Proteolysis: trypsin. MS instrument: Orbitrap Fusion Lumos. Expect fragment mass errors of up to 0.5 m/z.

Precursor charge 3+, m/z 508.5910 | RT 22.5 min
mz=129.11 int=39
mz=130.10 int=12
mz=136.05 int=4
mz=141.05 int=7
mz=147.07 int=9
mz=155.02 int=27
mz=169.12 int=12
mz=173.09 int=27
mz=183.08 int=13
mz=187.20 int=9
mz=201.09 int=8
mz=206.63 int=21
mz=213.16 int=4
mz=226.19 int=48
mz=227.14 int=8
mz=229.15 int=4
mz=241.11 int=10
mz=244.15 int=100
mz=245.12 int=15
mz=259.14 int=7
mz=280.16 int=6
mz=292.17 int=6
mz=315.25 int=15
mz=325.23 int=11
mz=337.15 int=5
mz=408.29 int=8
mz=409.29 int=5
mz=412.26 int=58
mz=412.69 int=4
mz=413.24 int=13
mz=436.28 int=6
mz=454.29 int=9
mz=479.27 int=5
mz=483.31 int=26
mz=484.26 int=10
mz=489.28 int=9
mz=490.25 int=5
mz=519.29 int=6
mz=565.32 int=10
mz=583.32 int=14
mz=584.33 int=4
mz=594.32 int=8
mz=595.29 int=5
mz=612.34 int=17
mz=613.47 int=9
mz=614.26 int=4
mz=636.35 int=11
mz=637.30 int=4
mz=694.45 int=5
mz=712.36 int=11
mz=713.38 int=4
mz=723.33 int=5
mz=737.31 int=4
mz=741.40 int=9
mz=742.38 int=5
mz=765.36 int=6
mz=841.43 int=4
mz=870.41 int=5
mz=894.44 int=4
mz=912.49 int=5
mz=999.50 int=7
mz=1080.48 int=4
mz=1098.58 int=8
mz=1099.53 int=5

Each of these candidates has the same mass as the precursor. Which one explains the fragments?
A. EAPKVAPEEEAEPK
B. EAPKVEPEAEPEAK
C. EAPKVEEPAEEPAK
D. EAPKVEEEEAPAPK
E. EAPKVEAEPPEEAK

The answer is D.

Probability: 99%
Ion assignments: y1-H2O+ = 129.11, y1+ = 147.07, a2+ = 173.09, b2-H2O+ = 183.08, b2+ = 201.09, y4++ = 206.63, y2-H2O+ = 226.19, y2+ = 244.15, b3-H2O+ = 280.16, y3+ = 315.25, b4-H2O+ = 408.29, y4+ = 412.26, y5+ = 483.31, y5+ 13C = 484.26, y6-H2O+ = 594.32, y6+ = 612.34, b6-H2O+ = 636.35, y7-H2O+ = 723.33, y7+ = 741.40, y7+ 13C = 742.38, b7-H2O+ = 765.36, y8+ = 870.41, b8-H2O+ = 894.44, b8+ = 912.49, y9+ = 999.50, y10-H2O+ = 1080.48, y10+ = 1098.58, y10+ 13C = 1099.53